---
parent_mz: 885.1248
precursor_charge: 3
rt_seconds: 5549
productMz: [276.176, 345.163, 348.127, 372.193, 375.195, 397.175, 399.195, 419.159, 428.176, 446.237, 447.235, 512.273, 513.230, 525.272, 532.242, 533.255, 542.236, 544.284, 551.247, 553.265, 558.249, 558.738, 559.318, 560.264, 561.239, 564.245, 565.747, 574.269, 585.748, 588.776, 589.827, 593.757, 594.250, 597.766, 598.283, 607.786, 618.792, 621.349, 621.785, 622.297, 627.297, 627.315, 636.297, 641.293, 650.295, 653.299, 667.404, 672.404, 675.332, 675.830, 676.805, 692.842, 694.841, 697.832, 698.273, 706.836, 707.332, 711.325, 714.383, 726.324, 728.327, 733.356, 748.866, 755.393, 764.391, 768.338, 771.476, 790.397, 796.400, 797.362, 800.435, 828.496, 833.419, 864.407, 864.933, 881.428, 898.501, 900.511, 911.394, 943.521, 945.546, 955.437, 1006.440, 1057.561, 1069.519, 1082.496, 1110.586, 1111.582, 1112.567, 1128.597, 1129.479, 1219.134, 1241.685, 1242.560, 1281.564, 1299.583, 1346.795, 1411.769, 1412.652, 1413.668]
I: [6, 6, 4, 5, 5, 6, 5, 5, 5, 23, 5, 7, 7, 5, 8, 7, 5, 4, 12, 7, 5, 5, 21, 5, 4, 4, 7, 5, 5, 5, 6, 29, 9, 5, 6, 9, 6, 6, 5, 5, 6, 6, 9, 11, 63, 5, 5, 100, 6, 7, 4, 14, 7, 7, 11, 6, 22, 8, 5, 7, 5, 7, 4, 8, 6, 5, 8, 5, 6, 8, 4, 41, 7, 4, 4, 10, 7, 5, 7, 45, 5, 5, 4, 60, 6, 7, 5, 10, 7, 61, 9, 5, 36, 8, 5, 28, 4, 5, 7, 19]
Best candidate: AM[Oxidation]EAIGHAGTC[Propionamide]LGILANDGVLLAAER (99%)
Modified residues: oxidation on M2 and propionamide on C11
Molecular formula: C112H189N33O37S2
Calculated monoisotopic mass: 2652.3364 Da
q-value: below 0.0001
Organism: Homo sapiens
Precursor neutral mass: 2652.353 Da
Peptide ends: one end was not made by the enzyme
Order taken from the database: A1-E3, G6-H7, G9-T10, A24-R26
Fragment annotation: {"348.127": "b3", "375.195": "y3", "419.159": "b4", "446.237": "y4", "532.242": "b5", "559.318": "y5", "621.349": "y12^2", "621.785": "b12^2", "641.293": "b13-18^2", "650.295": "b13^2", "672.404": "y6", "697.832": "b14-18^2", "706.836": "b14^2", "726.324": "b7", "771.476": "y7", "797.362": "b8", "828.496": "y8", "943.521": "y9", "955.437": "b10", "1057.561": "y10", "1110.586": "y11-18", "1111.582": "y11-17", "1128.597": "y11", "1129.479": "b11", "1241.685": "y12", "1242.560": "b12", "1281.564": "b13-18", "1299.583": "b13", "1412.652": "b14"}

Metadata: The specimen is from Homo sapiens. Recorded for this sample: material: cerebral cortex; clinical group: chronic traumatic encephalopathy; extract: sarkosyl-insoluble fraction. The protein sample was treated with trypsin for digestion. Analysis was carried out on timsTOF Pro.